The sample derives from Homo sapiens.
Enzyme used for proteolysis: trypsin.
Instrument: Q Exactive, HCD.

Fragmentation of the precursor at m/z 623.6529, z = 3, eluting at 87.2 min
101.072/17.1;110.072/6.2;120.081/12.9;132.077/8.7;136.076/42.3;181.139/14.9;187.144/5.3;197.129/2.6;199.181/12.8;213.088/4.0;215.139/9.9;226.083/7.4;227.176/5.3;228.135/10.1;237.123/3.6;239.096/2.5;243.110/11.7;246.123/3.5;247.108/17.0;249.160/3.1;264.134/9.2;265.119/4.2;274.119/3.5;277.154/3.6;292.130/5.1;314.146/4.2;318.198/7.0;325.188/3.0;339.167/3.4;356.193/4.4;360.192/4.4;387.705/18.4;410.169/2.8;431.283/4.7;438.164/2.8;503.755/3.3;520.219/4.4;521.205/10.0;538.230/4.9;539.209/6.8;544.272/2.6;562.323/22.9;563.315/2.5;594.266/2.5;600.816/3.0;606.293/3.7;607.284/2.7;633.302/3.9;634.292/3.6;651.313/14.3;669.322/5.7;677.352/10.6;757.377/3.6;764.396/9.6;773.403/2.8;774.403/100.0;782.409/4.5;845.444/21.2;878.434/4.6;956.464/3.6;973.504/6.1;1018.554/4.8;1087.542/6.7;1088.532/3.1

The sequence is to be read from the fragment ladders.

Charge 3+ and m/z 623.6529 put the neutral mass of the precursor at 1867.937 Da.

y series | from C-terminus | start H2O + H+ (19.018):
y1 181.139: +162.121 = R(+6.02)
y2 318.198: +137.059 = H
y3 431.283: +113.085 = L/I
y4 562.323: +131.040 = M
y5 677.352: +115.029 = D
y6 774.403: +97.051 = P
y7 845.444: +71.041 = A
y8 973.504: +128.060 = Q
y9 1087.542: +114.038 = N
Final y -> MH+: 781.40 = a gap, not read here

b series | from N-terminus | start H+ (1.007):
b2 292.130: +291.123 = possibly Q + Y
b? 669.322: +377.192 = a gap, not read here
b? 782.409: +113.087 = L/I

These singly charged ions give only part of the sequence: <291.123><377.192>LNQAPDMLHR[Label:13C(6)]. Mass does not tell L from I, so L stands for either.

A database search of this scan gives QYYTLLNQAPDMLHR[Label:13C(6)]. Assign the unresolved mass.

QY accounts for the 291.123 gap (calc. 291.122).
YTL accounts for the 377.192 gap (calc. 377.195).
Its calculated mass is 1867.935 Da, and the precursor gives 1867.937.

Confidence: 99%
Fragment assignments: y1 = 181.139 | y2 = 318.198 | y3 = 431.283 | y4 = 562.323 | y5 = 677.352 | y6 = 774.403 | y6(2+) = 387.705 | y7 = 845.444 | y8 = 973.504 | y9 = 1087.542 | y9(2+) = 544.272 | y10(2+) = 600.816 | b2 = 292.130 | b5 = 669.322 | b6 = 782.409 | y6-NH3 = 757.377 | y8-NH3 = 956.464 | b2-H2O = 274.119 | b3-NH3 = 438.164 | b4-H2O = 538.230 | b4-NH3 = 539.209 | b5-H2O = 651.313 | b6-H2O = 764.396 | b7-H2O = 878.434 | a1 = 101.072 | a2 = 264.134 | internal-TL-CO = 187.144 | internal-TL-H2O = 197.129 | internal-LL-CO = 199.181 | internal-PD = 213.088 | internal-TL = 215.139 | internal-LL = 227.176 | internal-LN = 228.135 | internal-YT-CO = 237.123 | internal-NQ = 243.110 | internal-YT-H2O = 247.108 | internal-YT = 265.119 | internal-NQA = 314.146 | internal-LNQ = 356.193 | imm(H) = 110.072 | imm(Y) = 136.076